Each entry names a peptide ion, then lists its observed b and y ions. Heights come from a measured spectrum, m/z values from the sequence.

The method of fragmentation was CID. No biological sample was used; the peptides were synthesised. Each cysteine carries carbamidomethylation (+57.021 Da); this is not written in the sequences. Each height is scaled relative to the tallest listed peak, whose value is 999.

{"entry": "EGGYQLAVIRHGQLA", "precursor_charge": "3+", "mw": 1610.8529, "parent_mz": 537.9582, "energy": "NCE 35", "MZ": [482.788, 603.359, 447.269, 397.735, 705.368, 713.402, 761.910, 388.219, 681.379, 794.463, 539.330, 684.891, 341.193, 203.139, 525.278, 893.532, 741.912, 407.156, 187.071, 648.299, 641.339, 331.198, 818.404, 544.298, 964.569, 719.336, 244.093, 263.143], "intensity": [999, 678, 446, 202, 180, 156, 112, 110, 61, 38, 38, 32, 31, 28, 22, 19, 18, 18, 15, 8, 6, 5, 5, 4, 3, 3, 2, 1], "assignment": ["y9(2+)", "y11(2+)", "y8(2+)", "y7(2+)", "b13(2+)", "y13(2+)", "b14(2+)", "y4", "y6", "y7", "y10(2+)", "y12(2+)", "y6(2+)", "y2", "y5", "y8", "y14(2+)", "b4", "b2", "b6", "b12(2+)", "y3", "b8", "b10(2+)", "y9", "b7", "b3", "y5(2+)"]}

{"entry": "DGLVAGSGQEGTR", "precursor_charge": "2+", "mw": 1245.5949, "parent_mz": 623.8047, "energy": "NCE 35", "MZ": [862.401, 791.364, 286.140, 385.208, 456.245, 481.239, 647.311, 961.470, 734.343, 600.299, 462.231, 513.267, 333.188, 914.421, 590.289, 785.379, 537.781, 1072.491, 566.291, 276.167, 657.320, 971.443, 431.704, 396.186, 1074.554, 175.119, 324.159, 1131.575], "intensity": [999, 826, 360, 278, 270, 264, 227, 190, 171, 110, 76, 71, 61, 56, 45, 39, 30, 22, 19, 17, 17, 15, 9, 7, 2, 1, 1, 1], "assignment": ["y9", "y8", "b3", "b4", "b5", "y10(2+)", "y6", "y10", "y7", "b7", "y4", "b6", "y3", "b10", "y5", "b9", "y11(2+)", "b12", "y12(2+)", "y2", "b8", "b11", "y9(2+)", "y8(2+)", "y11", "y1", "y6(2+)", "y12"]}

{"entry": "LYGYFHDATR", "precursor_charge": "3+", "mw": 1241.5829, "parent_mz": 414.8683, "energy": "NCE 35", "MZ": [483.725, 484.219, 565.257, 277.155, 373.683, 455.214, 462.231, 347.204, 334.176, 300.148, 599.290, 391.187, 497.239, 746.358, 175.119, 448.701, 644.308], "intensity": [999, 999, 213, 87, 18, 13, 9, 3, 3, 3, 3, 3, 2, 2, 1, 1, 1], "assignment": ["y8(2+)", "b8(2+)", "y9(2+)", "b2", "y6(2+)", "y7(2+)", "y4", "y3", "b3", "y5(2+)", "y5", "b6(2+)", "b4", "y6", "y1", "b7(2+)", "b5"]}

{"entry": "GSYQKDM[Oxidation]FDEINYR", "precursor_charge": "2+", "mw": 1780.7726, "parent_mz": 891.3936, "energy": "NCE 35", "MZ": [694.352, 1218.510, 1088.435, 673.806, 956.447, 1103.483, 565.309, 809.379, 452.225, 679.305, 1346.604, 737.835, 1330.562, 826.340, 436.183, 1217.478, 338.182, 564.278, 973.408, 1607.668, 1444.605, 665.785, 308.124, 1474.663, 804.338, 609.243, 552.245, 1637.726, 487.208], "intensity": [999, 855, 489, 371, 364, 361, 355, 331, 285, 283, 260, 159, 144, 118, 118, 112, 107, 82, 67, 57, 49, 34, 30, 23, 20, 16, 12, 9, 8], "assignment": ["y5", "y9", "b9", "y10(2+)", "y7", "y8", "y4", "y6", "y3", "b6", "y10", "y11(2+)", "b11", "b7", "b4", "b10", "y2", "b5", "b8", "b13", "b12", "b11(2+)", "b3", "y11", "b13(2+)", "b10(2+)", "y8(2+)", "y12", "b8(2+)"]}

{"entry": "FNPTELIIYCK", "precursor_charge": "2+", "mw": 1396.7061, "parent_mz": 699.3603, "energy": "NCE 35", "MZ": [568.805, 1136.602, 470.207, 583.291, 262.119, 928.514, 809.459, 815.430, 938.502, 307.143, 1039.549, 589.262, 625.826, 1091.577, 1251.608, 460.219, 1250.645, 520.278, 469.754, 405.233, 359.171, 702.346], "intensity": [999, 724, 265, 212, 200, 126, 119, 99, 64, 45, 41, 33, 30, 29, 24, 10, 10, 8, 7, 2, 1, 1], "assignment": ["y9(2+)", "y9", "y3", "y4", "b2", "b8", "y6", "b7", "y7", "y2", "y8", "b5", "y10(2+)", "b9", "b10", "b4", "y10", "y8(2+)", "y7(2+)", "y6(2+)", "b3", "b6"]}

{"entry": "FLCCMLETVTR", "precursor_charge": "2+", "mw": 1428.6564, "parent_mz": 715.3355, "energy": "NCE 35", "MZ": [585.259, 1009.481, 605.325, 1169.511, 476.283, 849.450, 954.388, 825.346, 421.190, 276.167, 641.801, 375.235, 718.409, 261.160, 1055.436, 581.221, 1154.504, 1255.552, 505.244, 1282.595, 425.229, 303.166], "intensity": [999, 363, 321, 307, 305, 197, 154, 137, 122, 84, 75, 74, 57, 43, 43, 33, 32, 24, 4, 4, 2, 1], "assignment": ["y9(2+)", "y8", "y5", "y9", "y4", "y7", "b7", "b6", "b3", "y2", "y10(2+)", "y3", "y6", "b2", "b8", "b4", "b9", "b10", "y8(2+)", "y10", "y7(2+)", "y5(2+)"]}

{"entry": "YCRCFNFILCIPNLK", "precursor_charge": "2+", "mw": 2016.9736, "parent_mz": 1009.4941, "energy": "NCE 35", "MZ": [1547.696, 471.293, 1274.581, 857.491, 1161.497, 970.575, 744.407, 1434.612, 936.441, 1048.413, 847.947, 584.377, 901.344, 787.301, 559.326, 1758.791, 769.897, 879.899, 1117.644, 774.351, 616.347, 1231.687, 480.202, 637.794, 1538.786, 717.809, 581.252, 1871.875, 374.240, 1378.755, 640.233, 324.101, 1644.748], "intensity": [999, 792, 449, 307, 292, 274, 251, 217, 203, 129, 127, 117, 95, 92, 80, 77, 71, 70, 65, 65, 51, 50, 49, 49, 43, 39, 30, 30, 22, 19, 15, 9, 5], "assignment": ["b11", "y4", "b9", "y7", "b8", "y8", "y6", "b10", "b14(2+)", "b7", "y13(2+)", "y5", "b6", "b5", "y9(2+)", "b13", "y12(2+)", "b13(2+)", "y9", "b11(2+)", "y10(2+)", "y10", "b3", "b9(2+)", "y12", "b10(2+)", "b8(2+)", "b14", "y3", "y11", "b4", "b2", "b12"]}

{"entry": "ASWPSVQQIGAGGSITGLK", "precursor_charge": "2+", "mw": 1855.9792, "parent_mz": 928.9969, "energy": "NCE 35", "MZ": [756.923, 849.962, 860.484, 1229.685, 973.568, 732.425, 997.510, 1101.626, 1512.838, 803.462, 884.426, 1125.569, 675.404, 1328.753, 628.309, 418.266, 1415.785, 1710.881, 1439.728, 1540.775, 1054.532, 618.382, 1182.590, 531.350, 317.218, 1239.612, 893.478, 1326.644, 442.208, 1597.797, 529.241, 345.156, 615.346, 708.396, 487.287, 430.745, 551.317, 1698.917, 260.197, 402.235], "intensity": [999, 366, 338, 177, 110, 108, 91, 91, 68, 65, 37, 35, 35, 30, 27, 26, 24, 19, 19, 19, 18, 17, 13, 11, 10, 9, 7, 6, 6, 4, 3, 2, 2, 1, 1, 1, 1, 1, 1, 1], "assignment": ["y16(2+)", "y17(2+)", "y10", "y13", "y11", "y8", "b9", "y12", "y16", "y9", "b8", "b11", "y7", "y14", "b6", "y4", "y15", "b18", "b15", "b16", "b10", "y6", "b12", "y5", "y3", "b13", "y18(2+)", "b14", "b4", "b17", "b5", "b3", "y13(2+)", "y15(2+)", "y11(2+)", "y10(2+)", "y12(2+)", "y17", "y2", "y9(2+)"]}

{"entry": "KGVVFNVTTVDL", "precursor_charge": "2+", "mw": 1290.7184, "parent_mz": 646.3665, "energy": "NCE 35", "MZ": [580.819, 1045.604, 744.440, 247.129, 946.536, 845.488, 548.293, 523.306, 1160.631, 384.261, 531.329, 346.197, 447.245, 908.472, 473.771, 761.404, 285.192, 1163.631, 1007.541, 423.248, 372.724, 186.124, 323.190, 1106.609, 645.372], "intensity": [999, 804, 304, 283, 254, 205, 167, 144, 106, 83, 81, 56, 55, 47, 45, 32, 14, 10, 10, 6, 5, 1, 1, 1, 1], "assignment": ["b11(2+)", "b10", "b7", "y2", "b9", "b8", "y5", "b10(2+)", "b11", "b4", "b5", "y3", "y4", "y8", "b9(2+)", "y7", "b3", "y11", "y9", "b8(2+)", "b7(2+)", "b2", "b6(2+)", "y10", "b6"]}

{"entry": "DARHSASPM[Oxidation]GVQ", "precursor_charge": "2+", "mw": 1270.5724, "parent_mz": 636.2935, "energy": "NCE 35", "MZ": [563.259, 547.254, 725.333, 578.780, 513.725, 485.214, 1125.511, 567.263, 480.231, 969.421, 343.172, 929.415, 543.261, 792.356, 705.324, 1026.442, 246.145, 450.202, 303.166, 822.385, 465.211, 411.696, 1085.516, 363.170, 638.300, 187.071, 1156.553], "intensity": [999, 297, 276, 273, 262, 99, 75, 56, 54, 50, 42, 39, 31, 27, 22, 17, 13, 11, 11, 10, 6, 4, 3, 3, 1, 1, 1], "assignment": ["b11(2+)", "y5", "b7", "y11(2+)", "b10(2+)", "b9(2+)", "b11", "b5", "b4", "b9", "b3", "y9", "y10(2+)", "y8", "y7", "b10", "y2", "y4", "y3", "b8", "y9(2+)", "b8(2+)", "y10", "b7(2+)", "b6", "b2", "y11"]}

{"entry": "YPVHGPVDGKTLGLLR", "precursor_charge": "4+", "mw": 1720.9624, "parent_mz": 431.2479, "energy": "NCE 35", "MZ": [520.307, 487.956, 486.795, 458.309, 525.772, 454.933, 409.247, 536.330, 613.367, 681.896, 422.228, 672.440, 584.856, 497.251, 571.393, 554.272, 401.287, 375.700, 576.296, 288.203, 261.123, 286.200, 286.524, 384.533, 516.624, 249.129, 336.724, 360.192, 326.166, 357.889, 277.640, 922.442, 175.119, 661.349, 750.393, 350.850, 324.866, 731.430, 865.420, 229.658, 201.147, 632.838, 717.891, 441.235, 651.325, 390.240, 857.557, 800.535, 972.584, 1071.652, 774.433, 429.282], "intensity": [999, 237, 107, 95, 95, 90, 85, 82, 71, 48, 47, 44, 43, 42, 39, 36, 27, 23, 20, 18, 17, 17, 17, 16, 16, 16, 15, 13, 11, 10, 10, 9, 9, 9, 8, 8, 6, 5, 5, 5, 5, 5, 3, 3, 3, 2, 2, 1, 1, 1, 1, 1], "assignment": ["y15(3+)", "y14(3+)", "y9(2+)", "y4", "b10(2+)", "y13(3+)", "y12(3+)", "y10(2+)", "y12(2+)", "y13(2+)", "b12(3+)", "y6", "y11(2+)", "b4", "y5", "b5", "y3", "b7(2+)", "b11(2+)", "y2", "b2", "y5(2+)", "y8(3+)", "b11(3+)", "b15(3+)", "b4(2+)", "y6(2+)", "b3", "b6(2+)", "y10(3+)", "b5(2+)", "b9", "y1", "b13(2+)", "b7", "b10(3+)", "y9(3+)", "y14(2+)", "b8", "y4(2+)", "y3(2+)", "b12(2+)", "b14(2+)", "b13(3+)", "b6", "y11(3+)", "y8", "y7", "y9", "y10", "b15(2+)", "y8(2+)"]}

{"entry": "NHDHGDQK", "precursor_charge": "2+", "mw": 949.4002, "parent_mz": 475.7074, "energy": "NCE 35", "MZ": [676.243, 275.171, 447.220, 584.279, 252.109, 699.306, 418.686, 367.136, 804.302, 402.655, 350.156, 147.113, 504.195, 561.216, 836.365, 338.625, 390.198, 224.114], "intensity": [999, 453, 408, 368, 303, 285, 271, 270, 163, 101, 86, 75, 72, 24, 22, 12, 12, 4], "assignment": ["b6", "y2", "y4", "y5", "b2", "y6", "y7(2+)", "b3", "b7", "b7(2+)", "y6(2+)", "y1", "b4", "b5", "y7", "b6(2+)", "y3", "y4(2+)"]}

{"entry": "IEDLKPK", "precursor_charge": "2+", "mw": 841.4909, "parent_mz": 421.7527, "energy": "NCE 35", "MZ": [696.393, 147.113, 300.689, 600.372, 365.211, 243.134, 243.176, 348.700, 372.261, 599.340, 358.161, 729.414, 485.345, 244.166, 471.245], "intensity": [999, 491, 196, 118, 44, 28, 28, 23, 23, 22, 22, 17, 12, 6, 2], "assignment": ["b6", "y1", "y5(2+)", "y5", "y6(2+)", "b2", "y4(2+)", "b6(2+)", "y3", "b5", "b3", "y6", "y4", "y2", "b4"]}

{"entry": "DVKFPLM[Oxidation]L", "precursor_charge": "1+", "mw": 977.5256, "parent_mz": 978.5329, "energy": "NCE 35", "MZ": [489.274, 636.343, 863.506, 764.438, 490.266, 700.403, 847.438, 343.198, 279.137, 392.221, 587.319], "intensity": [999, 803, 665, 463, 449, 228, 226, 37, 32, 30, 18], "assignment": ["y4", "y5", "y7", "y6", "b4", "b6", "b7", "b3", "y2", "y3", "b5"]}